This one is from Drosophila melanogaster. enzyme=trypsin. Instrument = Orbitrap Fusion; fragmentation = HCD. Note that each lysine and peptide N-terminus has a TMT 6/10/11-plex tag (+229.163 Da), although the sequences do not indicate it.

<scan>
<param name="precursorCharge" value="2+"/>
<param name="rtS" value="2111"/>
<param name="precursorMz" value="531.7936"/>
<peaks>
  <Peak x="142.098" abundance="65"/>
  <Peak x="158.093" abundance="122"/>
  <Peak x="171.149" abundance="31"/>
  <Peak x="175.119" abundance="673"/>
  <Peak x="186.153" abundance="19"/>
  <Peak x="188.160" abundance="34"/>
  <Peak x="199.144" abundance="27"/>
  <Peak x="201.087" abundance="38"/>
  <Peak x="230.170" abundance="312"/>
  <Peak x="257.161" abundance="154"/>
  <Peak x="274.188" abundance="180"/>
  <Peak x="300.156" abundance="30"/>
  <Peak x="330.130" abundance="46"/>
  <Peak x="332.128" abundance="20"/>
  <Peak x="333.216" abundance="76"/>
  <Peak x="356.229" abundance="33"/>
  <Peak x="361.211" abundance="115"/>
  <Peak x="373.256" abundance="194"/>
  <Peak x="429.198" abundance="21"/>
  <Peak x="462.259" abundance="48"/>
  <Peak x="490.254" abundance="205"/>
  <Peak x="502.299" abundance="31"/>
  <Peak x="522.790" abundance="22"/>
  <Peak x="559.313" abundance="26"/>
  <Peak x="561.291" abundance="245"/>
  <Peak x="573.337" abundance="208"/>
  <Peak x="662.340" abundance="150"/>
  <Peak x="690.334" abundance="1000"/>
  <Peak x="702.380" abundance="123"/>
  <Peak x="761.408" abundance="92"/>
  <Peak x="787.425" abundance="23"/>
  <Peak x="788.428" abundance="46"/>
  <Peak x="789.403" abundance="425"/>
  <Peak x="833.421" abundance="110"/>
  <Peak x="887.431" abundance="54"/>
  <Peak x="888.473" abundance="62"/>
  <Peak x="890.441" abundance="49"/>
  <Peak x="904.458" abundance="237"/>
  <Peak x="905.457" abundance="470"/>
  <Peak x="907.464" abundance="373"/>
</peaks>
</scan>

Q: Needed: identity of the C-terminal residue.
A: Arginine, symbol R.

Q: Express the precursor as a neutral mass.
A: Neutral mass: 1061.573 Da; formula: (m/z − 1.00728) × 2.

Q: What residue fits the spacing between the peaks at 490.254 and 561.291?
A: Delta = 71.037; match: alanine (A) (residue mass 71.037).

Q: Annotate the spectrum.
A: 158.093 = y1-NH3, 171.149 = internal-VV-CO, 175.119 = y1, 199.144 = internal-VV, 201.087 = internal-EA, 230.170 = whole tag, 257.161 = y2-NH3, 274.188 = y2, 300.156 = internal-AEV, 330.130 = internal-EAE, 333.216 = a1, 356.229 = y3-NH3, 361.211 = b1, 373.256 = y3, 429.198 = internal-EAEV, 462.259 = a2, 490.254 = b2, 502.299 = y4, 522.790 = precursor-H2O²⁺, 561.291 = b3, 573.337 = y5, 662.340 = a4, 690.334 = b4, 702.380 = y6, 761.408 = a5, 789.403 = b5, 888.473 = b6

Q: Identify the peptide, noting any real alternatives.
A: {"MEAEVVR": 0.99}

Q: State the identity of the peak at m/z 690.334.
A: m/z 690.334 is due to b4, that is, the first 4 residues (MEAE), charge 1+.

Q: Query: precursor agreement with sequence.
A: The theoretical value, m/z 531.7944, yields a relative error of -1.5 ppm.

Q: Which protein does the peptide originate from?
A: Sphingosine-1-phosphate lyase (Sply, Q9V7Y2), residues 172 to 178.